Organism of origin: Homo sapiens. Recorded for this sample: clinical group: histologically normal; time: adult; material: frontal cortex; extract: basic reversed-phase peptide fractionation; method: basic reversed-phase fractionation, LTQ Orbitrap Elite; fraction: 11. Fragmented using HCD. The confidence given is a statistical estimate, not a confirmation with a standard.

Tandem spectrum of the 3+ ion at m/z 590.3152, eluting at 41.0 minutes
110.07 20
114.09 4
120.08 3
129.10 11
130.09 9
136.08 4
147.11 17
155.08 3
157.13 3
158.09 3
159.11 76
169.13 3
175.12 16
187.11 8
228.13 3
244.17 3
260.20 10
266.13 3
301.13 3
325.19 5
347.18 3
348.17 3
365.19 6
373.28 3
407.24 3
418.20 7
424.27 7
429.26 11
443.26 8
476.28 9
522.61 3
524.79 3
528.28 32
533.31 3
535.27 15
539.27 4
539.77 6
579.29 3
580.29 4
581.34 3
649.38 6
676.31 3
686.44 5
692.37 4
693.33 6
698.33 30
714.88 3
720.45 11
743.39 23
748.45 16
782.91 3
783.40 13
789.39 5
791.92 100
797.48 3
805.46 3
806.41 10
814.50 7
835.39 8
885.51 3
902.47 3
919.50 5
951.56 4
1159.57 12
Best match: SVPGLRPQVHYSC[+57.0215]IR
Assignment confidence: 0.99
Mods: carbamidomethylation on C13
Chemical formula: C77H125N25O21S
Error: +2.0 ppm
Bond coverage: 8 of 14
Species: Homo sapiens
Order taken from the database: S1-V2, L5-R6, P7-V9, S12-I14
Explained peaks:
110.07 20 imm(H)
114.09 4 none
120.08 3 none
129.10 11 none
130.09 9 none
136.08 4 imm(Y)
147.11 17 none
155.08 3 internal-PG
157.13 3 none
158.09 3 y1-NH3
159.11 76 a2
169.13 3 none
175.12 16 y1
187.11 8 b2
228.13 3 internal-QV
244.17 3 none
260.20 10 none
266.13 3 none
301.13 3 internal-HY
325.19 5 none
347.18 3 none
348.17 3 none
365.19 6 internal-QVH
373.28 3 none
407.24 3 none
418.20 7 y6++
424.27 7 internal-PGLR
429.26 11 none
443.26 8 none
476.28 9 none
522.61 3 none
524.79 3 none
528.28 32 y13+++
533.31 3 none
535.27 15 y4
539.27 4 none
539.77 6 none
579.29 3 none
580.29 4 y9++
581.34 3 none
649.38 6 internal-PGLRPQ
676.31 3 none
686.44 5 none
692.37 4 none
693.33 6 none
698.33 30 y5
714.88 3 y11++
720.45 11 none
743.39 23 y12++
748.45 16 none
782.91 3 y13-H2O++
783.40 13 y13-NH3++
789.39 5 none
791.92 100 y13++
797.48 3 none
805.46 3 none
806.41 10 none
814.50 7 none
835.39 8 y6
885.51 3 none
902.47 3 none
919.50 5 none
951.56 4 none
1159.57 12 y9